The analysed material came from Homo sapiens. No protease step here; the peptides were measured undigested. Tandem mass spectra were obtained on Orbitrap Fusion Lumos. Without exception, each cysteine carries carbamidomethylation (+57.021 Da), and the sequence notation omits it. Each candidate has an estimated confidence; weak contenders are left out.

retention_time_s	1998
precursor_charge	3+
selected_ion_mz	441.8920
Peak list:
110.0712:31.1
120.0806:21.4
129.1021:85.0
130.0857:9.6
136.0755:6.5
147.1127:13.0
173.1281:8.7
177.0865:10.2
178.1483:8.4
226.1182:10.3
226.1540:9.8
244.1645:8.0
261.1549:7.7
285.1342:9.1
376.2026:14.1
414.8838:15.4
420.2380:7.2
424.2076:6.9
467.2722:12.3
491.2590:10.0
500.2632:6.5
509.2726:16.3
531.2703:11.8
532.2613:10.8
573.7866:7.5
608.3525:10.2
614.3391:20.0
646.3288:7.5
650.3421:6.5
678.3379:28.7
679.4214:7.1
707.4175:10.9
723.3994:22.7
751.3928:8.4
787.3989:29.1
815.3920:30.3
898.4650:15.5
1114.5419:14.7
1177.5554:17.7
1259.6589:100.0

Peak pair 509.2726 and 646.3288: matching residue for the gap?
Between the peaks lies a gap of 137.0562, matching histidine (H), for which the residue mass is 137.0589.

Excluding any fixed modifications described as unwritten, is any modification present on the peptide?
Yes - oxidation on M2.

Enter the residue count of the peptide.
Its length is 10 residues.

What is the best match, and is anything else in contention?
RM[Oxidation]VQFHFTNK, 0.99

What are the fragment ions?
110.0712,immonium H
120.0806,immonium F
129.1021,y1-H2O
130.0857,y1-NH3
147.1127,y1
261.1549,y2
467.2722,b4-CH4SO
491.2590,y4-H2O
509.2726,y4
531.2703,b4
532.2613,b8^2
614.3391,b5-CH4SO
646.3288,y5
650.3421,a5
678.3379,b5
787.3989,a6
815.3920,b6
898.4650,b7-CH4SO
1177.5554,b9

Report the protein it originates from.
Mediator of RNA polymerase II transcription subunit 25 (MED25, Q71SY5), residues 469 to 478.